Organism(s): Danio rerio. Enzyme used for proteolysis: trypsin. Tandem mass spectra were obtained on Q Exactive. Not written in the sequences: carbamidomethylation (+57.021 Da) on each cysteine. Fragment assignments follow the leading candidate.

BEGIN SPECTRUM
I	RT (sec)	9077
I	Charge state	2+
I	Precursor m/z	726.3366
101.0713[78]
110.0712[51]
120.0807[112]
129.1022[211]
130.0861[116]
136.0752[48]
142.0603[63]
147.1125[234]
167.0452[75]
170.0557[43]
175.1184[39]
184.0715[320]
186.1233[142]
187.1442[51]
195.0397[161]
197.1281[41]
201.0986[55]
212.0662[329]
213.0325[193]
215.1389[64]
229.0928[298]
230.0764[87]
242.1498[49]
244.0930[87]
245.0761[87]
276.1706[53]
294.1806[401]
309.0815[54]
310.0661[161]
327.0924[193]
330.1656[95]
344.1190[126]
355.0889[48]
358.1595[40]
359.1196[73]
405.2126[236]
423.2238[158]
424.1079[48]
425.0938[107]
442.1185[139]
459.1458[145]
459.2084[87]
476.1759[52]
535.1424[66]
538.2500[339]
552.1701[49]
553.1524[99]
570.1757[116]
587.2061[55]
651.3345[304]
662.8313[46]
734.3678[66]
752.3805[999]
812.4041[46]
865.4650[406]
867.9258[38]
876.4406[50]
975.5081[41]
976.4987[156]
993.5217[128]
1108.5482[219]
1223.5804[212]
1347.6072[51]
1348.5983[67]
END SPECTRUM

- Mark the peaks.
  752.38: y6; 865.47: y7; 294.18: y2; 538.25: y4; 212.07: b2-NH3; 651.33: y5; 229.09: b2; 405.21: y3-H2O; 147.11: y1; 1108.55: y9; 1223.58: y10; 129.10: y1-H2O; 327.09: b3-NH3; 423.22: y3; 976.50: y8-NH3; 459.15: b4; 442.12: b4-NH3; 993.52: y8; 344.12: b3; 130.09: y1-NH3; 570.18: b5-NH3; 120.08: immonium F; 330.17: internal TLD; 230.08: internal ND; 245.08: internal DE; 244.09: internal DQ; 459.21: internal TLDE; 101.07: immonium Q; 359.12: internal DDQ; 734.37: y6-H2O; 215.14: internal IT; 587.21: b5; 201.10: a2; 276.17: y2-H2O; 187.14: internal IT-CO; 242.15: internal QI; 197.13: internal IT-H2O; 975.51: y8-H2O; 358.16: internal LDE

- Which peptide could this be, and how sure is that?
  NNDDQITLDEFK
Probability correct: 99%
Alternative assignments: none

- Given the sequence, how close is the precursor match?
  Expected m/z 726.3361; deviation +0.7 ppm.

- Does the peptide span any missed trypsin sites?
  Zero missed sites.